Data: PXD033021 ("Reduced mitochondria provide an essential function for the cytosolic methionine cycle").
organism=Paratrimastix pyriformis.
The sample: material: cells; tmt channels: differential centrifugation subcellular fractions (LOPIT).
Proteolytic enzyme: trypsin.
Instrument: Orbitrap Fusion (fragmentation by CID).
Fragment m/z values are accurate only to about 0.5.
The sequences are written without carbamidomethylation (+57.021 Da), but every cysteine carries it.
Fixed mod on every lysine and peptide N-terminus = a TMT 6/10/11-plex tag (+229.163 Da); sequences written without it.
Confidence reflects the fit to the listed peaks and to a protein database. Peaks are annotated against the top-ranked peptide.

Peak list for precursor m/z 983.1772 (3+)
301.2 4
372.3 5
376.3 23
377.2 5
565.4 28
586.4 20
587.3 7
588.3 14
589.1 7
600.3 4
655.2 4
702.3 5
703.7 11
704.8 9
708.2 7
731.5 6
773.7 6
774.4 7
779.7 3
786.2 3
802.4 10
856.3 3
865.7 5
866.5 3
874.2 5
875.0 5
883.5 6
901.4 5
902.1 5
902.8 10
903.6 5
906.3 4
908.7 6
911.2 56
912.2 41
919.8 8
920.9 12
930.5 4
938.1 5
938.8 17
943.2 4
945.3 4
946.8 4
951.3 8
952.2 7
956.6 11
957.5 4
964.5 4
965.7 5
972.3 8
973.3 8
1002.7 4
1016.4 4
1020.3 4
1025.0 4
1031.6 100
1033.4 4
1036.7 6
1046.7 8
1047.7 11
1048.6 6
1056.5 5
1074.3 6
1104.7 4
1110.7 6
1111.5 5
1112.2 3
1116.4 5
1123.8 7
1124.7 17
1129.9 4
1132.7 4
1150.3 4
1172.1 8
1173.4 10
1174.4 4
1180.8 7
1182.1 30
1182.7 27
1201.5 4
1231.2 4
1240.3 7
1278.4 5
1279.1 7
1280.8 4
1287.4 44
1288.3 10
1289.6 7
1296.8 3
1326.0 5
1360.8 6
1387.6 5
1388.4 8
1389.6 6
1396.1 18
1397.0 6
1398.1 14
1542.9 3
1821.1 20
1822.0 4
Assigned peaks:
* 376.3 = y1 +K
* 588.3 = y3 +PD
* 702.3 = y4 +N
* 1201.5 = y8
* 1182.1 = y18++
* 301.2 = b1 +A
* 372.3 = b2 +A
* 586.4 = b4 +VD
* 901.4 = b7 +SVE
* 703.7 = b11++
* 874.2 = b14++ +VLQ
* 938.1 = b15++ +Q
* 1123.8 = b18++ +QNE
* 1180.8 = b19++ +N
* 1056.5 = y7-NH3
* 1173.4 = y18-NH3++
* 377.2 = y1 iso1
* 587.3 = b4 iso1
Interpretation: AAVDSVEAYRDVLQQQNENPDK
Match confidence: 0.99
Close rivals: none close
PTMs: only the fixed ones
Bonds covered: 10 of 21
Protein: V-type proton ATPase subunit (PAPYR_3653, A0ABQ8UM46)
Residues: 308-329
Species: Paratrimastix pyriformis
Order taken from the database: V3-D4, S5-E7, A8-D11, V12-Q14, Q16-E18, P20-D21